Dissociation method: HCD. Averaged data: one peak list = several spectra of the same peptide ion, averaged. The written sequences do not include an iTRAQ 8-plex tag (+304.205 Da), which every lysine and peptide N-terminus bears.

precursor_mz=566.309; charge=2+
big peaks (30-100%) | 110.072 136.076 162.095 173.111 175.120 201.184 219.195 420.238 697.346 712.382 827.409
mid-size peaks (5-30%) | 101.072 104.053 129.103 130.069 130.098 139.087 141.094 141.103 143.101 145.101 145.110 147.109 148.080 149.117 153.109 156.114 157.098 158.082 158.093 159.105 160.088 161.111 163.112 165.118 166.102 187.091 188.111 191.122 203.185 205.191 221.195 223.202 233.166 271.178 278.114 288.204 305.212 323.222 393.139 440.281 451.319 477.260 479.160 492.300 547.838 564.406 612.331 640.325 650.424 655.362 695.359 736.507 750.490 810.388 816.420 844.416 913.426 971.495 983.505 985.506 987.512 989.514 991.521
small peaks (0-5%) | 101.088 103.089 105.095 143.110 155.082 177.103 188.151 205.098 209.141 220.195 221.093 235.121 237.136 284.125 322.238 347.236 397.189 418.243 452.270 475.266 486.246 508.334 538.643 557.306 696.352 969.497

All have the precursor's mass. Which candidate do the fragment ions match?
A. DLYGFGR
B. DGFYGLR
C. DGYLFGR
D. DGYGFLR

The answer is D. In terms of matched b and y ions, the counts are 3 for A, 7 for B, 7 for C and 10 for D.

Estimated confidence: very strong
Fragment assignments:
- Imm-Y, 136.076
- y1-NH3, 158.093
- y1, 175.120
- y2-NH3, 271.178
- int GYG, 278.114
- y2, 288.204
- whole tag, 305.212
- y3-NH3, 418.243
- b1, 420.238
- y4-NH3, 475.266
- b2, 477.260
- y4, 492.300
- p-H2O 2+, 557.306
- a3, 612.331
- b3, 640.325
- y5, 655.362
- y6-NH3, 695.359
- y6-NH3 isotope, 696.352
- b4, 697.346
- y6, 712.382
- a5, 816.420
- b5, 844.416